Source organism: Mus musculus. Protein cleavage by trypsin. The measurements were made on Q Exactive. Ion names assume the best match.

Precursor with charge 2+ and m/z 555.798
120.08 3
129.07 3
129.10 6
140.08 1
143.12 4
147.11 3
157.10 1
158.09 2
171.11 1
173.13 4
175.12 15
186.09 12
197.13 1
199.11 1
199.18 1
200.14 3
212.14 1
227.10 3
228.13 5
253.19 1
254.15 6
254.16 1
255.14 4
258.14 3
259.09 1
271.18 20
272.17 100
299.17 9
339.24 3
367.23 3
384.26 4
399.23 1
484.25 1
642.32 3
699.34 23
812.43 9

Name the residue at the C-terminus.
Arginine (R).

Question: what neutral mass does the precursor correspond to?
M = (m/z − 1.00728) × 2 = 1109.581 Da.

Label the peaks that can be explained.
y1: 175.12
y2: 272.17
y4: 484.25
y6: 642.32
y7: 699.34
y8: 812.43
b2: 129.07
b3: 186.09
b4: 299.17
y2-H2O: 254.16
y2-NH3: 255.14
a3: 158.09
a4: 271.18
GL-CO internal: 143.12
GL internal: 171.11
GGL internal: 228.13

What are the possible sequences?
{"AGGLLGASPDPR": "confident"}

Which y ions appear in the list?
y1, y2, y4, y6, y7 and y8.

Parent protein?
Decreased expression in renal and prostate cancer protein (Derpc, P0CG14), residues 153 to 164.

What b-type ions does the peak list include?
b2, b3 and b4.

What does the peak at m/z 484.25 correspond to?
m/z 484.25 is due to y4, that is, the last 4 residues (PDPR), charge 1+.